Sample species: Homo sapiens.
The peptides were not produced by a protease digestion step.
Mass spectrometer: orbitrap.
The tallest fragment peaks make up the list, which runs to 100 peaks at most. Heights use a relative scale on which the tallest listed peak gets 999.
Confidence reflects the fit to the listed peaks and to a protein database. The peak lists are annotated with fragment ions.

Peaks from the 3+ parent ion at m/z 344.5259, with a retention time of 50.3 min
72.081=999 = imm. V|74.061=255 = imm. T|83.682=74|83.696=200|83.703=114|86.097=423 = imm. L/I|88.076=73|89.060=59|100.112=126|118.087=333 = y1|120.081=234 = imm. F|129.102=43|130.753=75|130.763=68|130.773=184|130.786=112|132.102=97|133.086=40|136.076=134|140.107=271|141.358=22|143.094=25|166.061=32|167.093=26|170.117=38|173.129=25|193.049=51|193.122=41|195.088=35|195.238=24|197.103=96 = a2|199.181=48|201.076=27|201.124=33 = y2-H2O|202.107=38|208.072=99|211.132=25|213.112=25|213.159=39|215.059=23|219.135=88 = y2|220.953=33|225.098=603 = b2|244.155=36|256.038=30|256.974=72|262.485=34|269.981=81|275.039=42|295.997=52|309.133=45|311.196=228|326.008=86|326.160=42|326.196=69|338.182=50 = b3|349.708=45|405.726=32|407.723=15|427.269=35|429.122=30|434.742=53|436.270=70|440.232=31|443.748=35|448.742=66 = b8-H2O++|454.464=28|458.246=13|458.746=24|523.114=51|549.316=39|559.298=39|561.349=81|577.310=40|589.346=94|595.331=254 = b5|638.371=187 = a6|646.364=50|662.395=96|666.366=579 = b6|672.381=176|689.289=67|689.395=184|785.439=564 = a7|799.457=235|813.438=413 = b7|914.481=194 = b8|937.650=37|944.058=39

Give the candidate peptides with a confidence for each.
{"SHITRAFTV": 0.99}

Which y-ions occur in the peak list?
y1 and y2.

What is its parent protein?
NPC intracellular cholesterol transporter 1 (NPC1, O15118), residues 1169 to 1177.

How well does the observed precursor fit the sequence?
A theoretical m/z of 344.5259 puts the error at -0.1 ppm.